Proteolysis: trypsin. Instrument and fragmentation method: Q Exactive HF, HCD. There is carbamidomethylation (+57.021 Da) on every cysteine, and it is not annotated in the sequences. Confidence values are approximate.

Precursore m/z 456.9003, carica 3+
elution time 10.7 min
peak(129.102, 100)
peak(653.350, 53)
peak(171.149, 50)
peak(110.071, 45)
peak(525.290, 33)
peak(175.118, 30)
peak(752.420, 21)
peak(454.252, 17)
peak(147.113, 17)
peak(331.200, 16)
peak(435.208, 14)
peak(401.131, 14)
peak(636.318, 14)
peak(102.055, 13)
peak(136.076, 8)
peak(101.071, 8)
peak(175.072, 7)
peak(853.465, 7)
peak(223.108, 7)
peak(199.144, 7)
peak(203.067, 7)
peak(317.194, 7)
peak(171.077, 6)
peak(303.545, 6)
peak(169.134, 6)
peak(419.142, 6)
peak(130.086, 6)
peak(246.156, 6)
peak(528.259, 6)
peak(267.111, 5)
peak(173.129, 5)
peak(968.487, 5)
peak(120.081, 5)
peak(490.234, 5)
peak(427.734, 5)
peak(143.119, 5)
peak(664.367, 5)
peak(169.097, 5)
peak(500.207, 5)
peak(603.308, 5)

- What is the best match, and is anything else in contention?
  VVDSDTVQAHAAR 99%

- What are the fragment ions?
  y1: 175.118
y2: 246.156
y3: 317.194
y4: 454.252
y5: 525.290
y6: 653.350
y7: 752.420
y8: 853.465
y9: 968.487
b2: 199.144
y6-NH3: 636.318
a2: 171.149
int(DS-CO): 175.072
int(DS): 203.067
int(DSDT): 419.142
immonium Q: 101.071
immonium H: 110.071

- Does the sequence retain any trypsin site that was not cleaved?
  No missed cleavages.